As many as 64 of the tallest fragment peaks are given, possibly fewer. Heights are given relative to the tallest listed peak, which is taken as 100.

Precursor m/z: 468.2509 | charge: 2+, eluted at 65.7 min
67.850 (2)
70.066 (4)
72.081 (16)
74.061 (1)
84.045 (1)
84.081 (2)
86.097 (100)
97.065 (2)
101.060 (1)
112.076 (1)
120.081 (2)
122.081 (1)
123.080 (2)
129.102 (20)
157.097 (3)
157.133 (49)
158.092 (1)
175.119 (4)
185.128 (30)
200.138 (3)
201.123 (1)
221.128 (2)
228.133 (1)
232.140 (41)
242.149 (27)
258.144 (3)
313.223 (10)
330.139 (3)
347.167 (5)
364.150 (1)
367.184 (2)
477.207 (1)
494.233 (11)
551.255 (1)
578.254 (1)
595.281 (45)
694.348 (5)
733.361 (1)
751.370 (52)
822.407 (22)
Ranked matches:
- LAGVTFDGR | 99%
Modified residues: none
Elemental formula: C41H66N12O13
Theoretical neutral mass: 934.4872 Da
Error: +0.0 ppm
Explained intensity: 94%
Bond coverage: 8 of 8
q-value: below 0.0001
Taxon: Chlamydomonas reinhardtii
Measured neutral mass: 934.487 Da
Stretches of unproven order: none
Ions assigned:
| m/z | ion |
|---|---|
| 72.081 | imm V |
| 74.061 | imm T |
| 86.097 | imm L/I |
| 120.081 | imm F |
| 129.102 | int(GV-CO) |
| 157.097 | int(GV) |
| 157.133 | a(2)+ |
| 158.092 | y(1)-NH3+ |
| 175.119 | y(1)+ |
| 185.128 | b(2)+ |
| 201.123 | int(VT) |
| 228.133 | int(AGV) |
| 232.140 | y(2)+ |
| 242.149 | b(3)+ |
| 258.144 | int(GVT) |
| 330.139 | y(3)-NH3+ |
| 347.167 | y(3)+ |
| 364.150 | int(TFD) |
| 367.184 | y(7)-H2O++ |
| 477.207 | y(4)-NH3+ |
| 494.233 | y(4)+ |
| 578.254 | y(5)-NH3+ |
| 595.281 | y(5)+ |
| 694.348 | y(6)+ |
| 733.361 | y(7)-H2O+ |
| 751.370 | y(7)+ |
| 822.407 | y(8)+ |

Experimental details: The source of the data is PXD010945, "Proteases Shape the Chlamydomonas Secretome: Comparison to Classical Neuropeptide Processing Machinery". Taxonomy: Chlamydomonas reinhardtii. Conditions of this sample: material: soluble secretome of mating gametes; extract: SDS-PAGE gel slice, tryptic digest. Peptides were produced with trypsin as the protease. The peptides were measured on Orbitrap Fusion.